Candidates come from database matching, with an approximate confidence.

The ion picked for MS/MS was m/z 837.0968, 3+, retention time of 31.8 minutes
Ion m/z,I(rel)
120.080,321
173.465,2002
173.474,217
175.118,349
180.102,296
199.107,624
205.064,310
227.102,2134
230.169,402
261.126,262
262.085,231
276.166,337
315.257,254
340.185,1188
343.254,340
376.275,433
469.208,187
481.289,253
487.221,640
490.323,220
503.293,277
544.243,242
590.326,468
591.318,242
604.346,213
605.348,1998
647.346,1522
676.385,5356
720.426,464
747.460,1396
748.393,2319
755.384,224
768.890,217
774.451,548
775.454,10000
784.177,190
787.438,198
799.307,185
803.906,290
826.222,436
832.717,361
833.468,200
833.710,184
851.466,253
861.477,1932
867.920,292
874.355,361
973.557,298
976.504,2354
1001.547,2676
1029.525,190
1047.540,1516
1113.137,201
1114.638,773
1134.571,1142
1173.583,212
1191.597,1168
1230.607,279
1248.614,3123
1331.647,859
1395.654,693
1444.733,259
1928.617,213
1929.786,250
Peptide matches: {"[TMT6plex]-IFDAVPELM[Oxidation]GGSADLTGSNLTR": "99%"}
Modified residues: a TMT 6/10/11-plex tag on the N-terminus and oxidation on M9
Precursor error: -1.9 ppm
Intensity explained: 85%
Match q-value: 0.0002
Protein: Transketolase (CTHT_0066780, G0SGL7)
Position in protein: 369-390
Species: Chaetomium thermophilum
Precursor neutral mass: 2508.269 Da
Residues the ladder does not order: P6-E7, N19-L20
Assignments:
120.080	Imm-F
175.118	y1
199.107	internal-PE-CO
205.064	internal-M[Oxidation]G
227.102	internal-PE
230.169	tag ion
261.126	internal-LM[Oxidation]
262.085	internal-M[Oxidation]GG
276.166	y2
315.257	a1
340.185	internal-PEL
343.254	b1
487.221	internal-PELM[Oxidation]
490.323	b2
503.293	y4
544.243	internal-PELM[Oxidation]G
590.326	y5
605.348	b3
647.346	y6
676.385	b4
747.460	a5
748.393	y7
775.454	b5
861.477	y8
867.920	y17²⁺
973.557	a7
976.504	y9
1001.547	b7
1029.525	y10-H2O
1047.540	y10
1114.638	b8
1134.571	y11
1173.583	y12-H2O
1191.597	y12
1230.607	y13-H2O
1248.614	y13
1331.647	y14-CH4SO
1395.654	y14
1444.733	b12-H2O

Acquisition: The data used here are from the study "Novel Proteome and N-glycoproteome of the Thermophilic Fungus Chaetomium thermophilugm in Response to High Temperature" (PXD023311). The sample comes from Thermochaetoides thermophila. Recorded for this sample: strain: CGMCC 3.17990; material: mycelium; medium: CCM medium; time: 3 days growth; temperature: 30, 50 and 55 °C mixed in one TMT set; fraction: 3. Proteolysis was carried out with trypsin. MS2 spectra: HCD, acquired on Q Exactive Plus.